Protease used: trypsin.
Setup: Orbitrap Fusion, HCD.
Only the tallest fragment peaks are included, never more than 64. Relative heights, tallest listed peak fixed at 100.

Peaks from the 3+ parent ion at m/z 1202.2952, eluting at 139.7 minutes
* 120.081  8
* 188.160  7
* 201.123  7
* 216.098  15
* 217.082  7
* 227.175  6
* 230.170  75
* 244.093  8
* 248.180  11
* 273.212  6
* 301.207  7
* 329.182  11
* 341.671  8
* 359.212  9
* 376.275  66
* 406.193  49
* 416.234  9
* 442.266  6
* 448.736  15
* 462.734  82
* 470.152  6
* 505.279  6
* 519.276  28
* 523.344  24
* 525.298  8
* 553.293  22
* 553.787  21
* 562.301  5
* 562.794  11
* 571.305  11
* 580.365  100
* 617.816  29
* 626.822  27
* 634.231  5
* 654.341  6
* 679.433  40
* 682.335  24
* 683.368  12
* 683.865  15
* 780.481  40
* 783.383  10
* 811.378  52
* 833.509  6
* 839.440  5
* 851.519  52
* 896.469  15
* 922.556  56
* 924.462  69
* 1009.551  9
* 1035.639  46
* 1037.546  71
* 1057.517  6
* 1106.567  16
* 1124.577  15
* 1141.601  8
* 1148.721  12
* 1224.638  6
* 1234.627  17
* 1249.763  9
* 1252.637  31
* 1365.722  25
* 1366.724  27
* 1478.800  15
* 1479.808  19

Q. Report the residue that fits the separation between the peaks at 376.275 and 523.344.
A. Gap of 147.069 observed, consistent with residue mass 147.068 for phenylalanine (F).

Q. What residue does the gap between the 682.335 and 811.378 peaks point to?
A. The residue mass of glutamate (E) is 129.043, which matches the gap of 129.043.

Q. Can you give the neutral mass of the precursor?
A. 3603.864 Da, the result of (m/z minus 1.00728) times 3.

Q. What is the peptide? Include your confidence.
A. [+229.1629]-EGHEELISQILSESSNEDETILAATVGFK[+229.1629] [high, 99%]

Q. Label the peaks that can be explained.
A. 580.365 y3, 462.734 b6^2, 230.170 intact tag, 1037.546 b7, 924.462 b6, 376.275 y1, 922.556 y7, 851.519 y6, 811.378 b5, 406.193 b5^2, 1035.639 y8, 780.481 y5, 679.433 y4, 1252.637 b9, 617.816 b9-H2O^2, 519.276 b7^2, 1366.724 b10 iso1, 626.822 b9^2, 1365.722 b10, 523.344 y2, 682.335 b4, 553.293 b3, 553.787 b8-H2O^2, 1479.808 b11 iso1, 1234.627 b9-H2O, 1106.567 b8-H2O, 1124.577 b8, 216.098 internal SQ, 896.469 a6, 1478.800 b11, 683.865 b10^2 iso1, 1148.721 y9, 683.368 b10^2, 329.182 internal ISQ, 562.794 b8^2, 783.383 a5, 359.212 b1, 1009.551 a7, 416.234 b2, 1249.763 y10, 244.093 internal NE, 120.081 immonium F, 341.671 b4^2, 525.298 a3, 201.123 internal IS, 217.082 internal SE, 654.341 a4, 1224.638 a9, 227.175 internal LI, 833.509 y6-H2O, 442.266 internal LISQ

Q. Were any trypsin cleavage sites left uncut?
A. None.

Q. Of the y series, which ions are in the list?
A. y1, y2, y3, y4, y5, y6, y7, y8, y9 and y10.

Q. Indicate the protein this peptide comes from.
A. Titin (sls, Q9I7U4), residues 7508 to 7536.